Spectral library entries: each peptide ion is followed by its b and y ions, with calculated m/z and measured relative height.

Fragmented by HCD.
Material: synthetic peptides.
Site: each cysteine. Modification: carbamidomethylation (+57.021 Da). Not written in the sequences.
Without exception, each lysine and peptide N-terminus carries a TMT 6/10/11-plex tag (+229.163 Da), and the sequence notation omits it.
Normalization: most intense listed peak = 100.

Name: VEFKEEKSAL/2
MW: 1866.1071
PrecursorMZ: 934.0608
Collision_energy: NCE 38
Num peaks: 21
329.239 100 b1
458.281 98 b2
546.329 9 b5++
605.350 33 b3
610.850 18 b6++
631.890 16 y7++
647.429 80 y4
705.424 50 y8++
769.945 40 y9++
776.472 66 y5
789.479 88 b7++
832.995 80 b8++
868.513 56 b9++
905.514 45 y6
962.608 40 b4
1091.650 59 b5
1220.693 45 b6
1262.772 20 y7
1409.840 29 y8
1538.883 33 y9
1577.951 7 b7

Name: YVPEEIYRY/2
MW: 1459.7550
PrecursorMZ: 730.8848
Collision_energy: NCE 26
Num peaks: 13
338.182 3 y2
393.234 42 b1
492.302 76 b2
501.246 3 y3
614.330 27 y4
640.348 60 b8++
718.397 30 b4
743.372 26 y5
847.440 45 b5
960.524 30 b6
969.468 100 y7
1068.536 33 y8
1123.587 13 b7

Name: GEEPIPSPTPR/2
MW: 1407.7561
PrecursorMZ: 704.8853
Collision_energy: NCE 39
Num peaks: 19
175.119 18 y1
272.172 34 y2
287.192 20 b1
373.219 1 y3
416.234 63 b2
470.272 14 y4
497.272 3 y9++
545.277 100 b3
557.304 5 y5
642.330 46 b4
654.357 45 y6
755.414 88 b5
767.441 3 y7
852.466 2 b6
864.494 68 y8
939.498 19 b7
993.536 14 y9
1122.579 4 y10
1137.599 7 b9

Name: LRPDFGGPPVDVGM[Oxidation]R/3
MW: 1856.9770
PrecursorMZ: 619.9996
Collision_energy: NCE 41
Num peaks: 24
175.119 40 y1
250.181 10 b2++
298.708 3 b3++
343.254 13 b1
356.221 100 b4++
429.755 2 b5++
443.726 3 y8++
458.266 8 b6++
478.244 10 y4
486.777 54 b7++
499.355 6 b2
535.303 58 b8++
583.830 18 b9++
593.271 2 y5
633.364 12 b10++
690.877 85 b11++
711.435 12 b4
740.411 4 b12++
768.922 5 b13++
789.392 5 y7
858.503 3 b5
915.525 9 b6
972.546 29 b7
1380.747 5 b11

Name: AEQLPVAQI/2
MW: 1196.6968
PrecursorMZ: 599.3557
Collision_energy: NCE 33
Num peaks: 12
132.102 2 y1
260.160 9 y2
301.207 2 b1
331.198 7 y3
430.250 4 b2
527.319 5 y5
558.308 33 b3
671.393 100 b4
768.445 8 b5
867.514 37 b6
938.551 27 b7
1066.609 3 b8

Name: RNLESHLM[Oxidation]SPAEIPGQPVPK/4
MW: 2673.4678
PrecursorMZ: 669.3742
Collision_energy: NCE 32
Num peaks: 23
237.168 9 y2++
335.228 4 y4++
376.276 6 y1
438.566 1 b9+++
473.328 100 y2
476.295 6 y7++
494.596 5 b11+++
537.610 10 b12+++
540.312 1 b7++
572.397 4 y3
575.305 3 b13+++
613.829 4 b8++
657.345 5 b9++
669.349 34 b16+++
669.450 29 y4
701.700 2 b17+++
741.390 5 b11++
742.441 2 b4
805.912 55 b12++
862.454 44 b13++
939.491 4 b15++
951.582 1 y7
1003.520 11 b16++